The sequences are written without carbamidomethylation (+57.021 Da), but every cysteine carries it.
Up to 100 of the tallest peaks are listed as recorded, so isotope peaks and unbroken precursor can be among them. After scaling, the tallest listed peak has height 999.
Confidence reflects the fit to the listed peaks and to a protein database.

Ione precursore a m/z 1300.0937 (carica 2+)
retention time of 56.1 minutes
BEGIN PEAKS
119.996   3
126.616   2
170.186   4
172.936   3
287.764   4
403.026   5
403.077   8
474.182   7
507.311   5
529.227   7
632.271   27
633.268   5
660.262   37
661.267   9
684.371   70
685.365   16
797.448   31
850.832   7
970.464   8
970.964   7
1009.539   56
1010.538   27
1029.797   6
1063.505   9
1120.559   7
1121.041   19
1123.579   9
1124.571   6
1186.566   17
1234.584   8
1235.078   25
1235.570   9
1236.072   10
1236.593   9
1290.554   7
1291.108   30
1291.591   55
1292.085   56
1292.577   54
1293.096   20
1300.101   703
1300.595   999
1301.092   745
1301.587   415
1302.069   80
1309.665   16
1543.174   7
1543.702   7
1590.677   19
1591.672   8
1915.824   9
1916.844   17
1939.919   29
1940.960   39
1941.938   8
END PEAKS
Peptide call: MPMNWPQFEEWNPDLPHTTTK - probable, 90%
Error: +2.2 ppm
Bonds covered: 8 of 20
Protein: Protein kinase C and casein kinase substrate in neurons protein 1 (PACSIN1, Q9BY11)
Protein positions: 295-315
Precursor neutral mass: 2598.173 Da
Order not shown by the fragments: P2-N4, P6-E10, P13-D14, P16-K21
Fragment ions:
- 474.18: b4+
- 529.23: PMNW internal
- 632.27: a5+
- 660.26: b5+
- 661.27: b5+ M+1
- 684.37: y6+
- 797.45: y7+
- 970.46: y16++
- 970.96: y16++ M+1
- 1009.54: y9+
- 1010.54: y9+ M+1
- 1063.51: y17++
- 1123.58: y10+
- 1234.58: y20++
- 1290.55: b10+
- 1291.11: precursor-H2O++
- 1291.59: precursor-NH3++
- 1292.09: precursor-NH3++ M+1
- 1292.58: precursor-NH3++ M+2
- 1300.10: precursor++
- 1300.60: precursor++ M+1
- 1301.09: precursor++ M+2
- 1301.59: precursor++ M+3
- 1309.67: y11+
- 1590.68: b12+
- 1591.67: b12+ M+1
- 1915.82: b15+
- 1939.92: y16+

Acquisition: The sample is from Homo sapiens. Fragmented using HCD.